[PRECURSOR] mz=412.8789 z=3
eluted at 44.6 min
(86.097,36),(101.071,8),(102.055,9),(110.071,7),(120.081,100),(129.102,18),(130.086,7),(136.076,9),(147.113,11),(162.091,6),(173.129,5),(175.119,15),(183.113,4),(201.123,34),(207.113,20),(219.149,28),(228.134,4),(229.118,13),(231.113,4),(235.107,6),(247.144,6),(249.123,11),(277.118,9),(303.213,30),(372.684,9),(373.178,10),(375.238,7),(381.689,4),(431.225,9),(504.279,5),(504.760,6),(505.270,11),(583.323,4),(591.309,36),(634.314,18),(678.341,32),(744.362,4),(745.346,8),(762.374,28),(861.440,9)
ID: VEFVQESDKR
Chance of being right: 99%
Other candidates: nothing close
Formula: C53H85N15O19 | Monoisotopic mass: 1235.6146 Da | Error: +0.2 ppm | Matched intensity: 64% | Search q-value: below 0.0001 | Order taken from the database: V1-E2, S7-D8
Identified fragments: 175.119 [y1] | 303.213 [y2] | 505.270 [y4] | 634.314 [y5] | 762.374 [y6] | 381.689 [y6++] | 861.440 [y7] | 431.225 [y7++] | 504.760 [y8++] | 229.118 [b2] | 744.362 [y6-H2O] | 745.346 [y6-NH3] | 372.684 [y6-H2O++] | 373.178 [y6-NH3++] | 201.123 [a2] | 219.149 [int. FV-CO] | 228.134 [int. VQ] | 247.144 [int. FV] | 249.123 [int. EF-CO] | 277.118 [int. EF] | 101.071 [immonium Q] | 102.055 [immonium E] | 120.081 [immonium F]

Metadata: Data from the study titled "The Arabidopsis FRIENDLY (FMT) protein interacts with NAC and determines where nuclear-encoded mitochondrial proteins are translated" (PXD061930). Taxon: Arabidopsis thaliana. The sample: material: seedlings; time: 8 days growth, 6 h biotin labelling; medium: liquid medium; extract: streptavidin-purified biotinylated proteins, on-bead trypsin digest. The protease used was trypsin. Instrument used: Q Exactive Plus.